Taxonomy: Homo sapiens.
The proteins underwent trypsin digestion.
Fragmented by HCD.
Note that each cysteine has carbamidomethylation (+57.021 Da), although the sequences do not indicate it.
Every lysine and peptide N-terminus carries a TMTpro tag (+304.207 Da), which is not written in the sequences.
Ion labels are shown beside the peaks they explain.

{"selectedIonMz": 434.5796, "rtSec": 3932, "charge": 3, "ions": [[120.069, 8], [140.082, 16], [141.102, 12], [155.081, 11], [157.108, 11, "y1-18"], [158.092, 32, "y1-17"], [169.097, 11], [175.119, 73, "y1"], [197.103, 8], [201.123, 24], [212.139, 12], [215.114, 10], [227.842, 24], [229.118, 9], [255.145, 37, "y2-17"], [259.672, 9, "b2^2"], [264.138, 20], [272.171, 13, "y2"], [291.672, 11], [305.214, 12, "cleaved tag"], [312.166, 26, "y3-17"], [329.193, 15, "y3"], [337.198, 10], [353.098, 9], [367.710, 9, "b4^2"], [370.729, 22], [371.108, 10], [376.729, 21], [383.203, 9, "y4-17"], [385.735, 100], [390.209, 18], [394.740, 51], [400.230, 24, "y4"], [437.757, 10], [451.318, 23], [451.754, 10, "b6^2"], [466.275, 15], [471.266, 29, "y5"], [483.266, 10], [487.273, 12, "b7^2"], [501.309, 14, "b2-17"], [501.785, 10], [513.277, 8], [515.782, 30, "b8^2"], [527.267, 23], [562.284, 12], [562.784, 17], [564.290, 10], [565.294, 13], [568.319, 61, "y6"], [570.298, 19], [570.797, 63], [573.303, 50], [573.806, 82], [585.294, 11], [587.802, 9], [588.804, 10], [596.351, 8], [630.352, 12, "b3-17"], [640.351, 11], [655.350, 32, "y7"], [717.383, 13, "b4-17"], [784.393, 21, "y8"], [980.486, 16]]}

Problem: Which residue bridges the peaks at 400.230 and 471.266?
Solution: The two peaks differ by 71.036; this matches alanine (A), residue mass 71.037.

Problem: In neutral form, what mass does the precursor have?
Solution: 1300.717 Da, found by subtracting 1.00728 from the m/z and multiplying the difference by 3.

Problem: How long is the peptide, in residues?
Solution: Residue count: 10.

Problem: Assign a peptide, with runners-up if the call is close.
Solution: {"GRESPAAGPR": 0.99}

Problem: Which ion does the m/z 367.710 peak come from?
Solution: The ion observed at m/z 367.710 is b4^2. It represents the first 4 residues (GRES), charge 2+.

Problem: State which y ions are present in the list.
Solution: y1, y2, y3, y4, y5, y6, y7 and y8.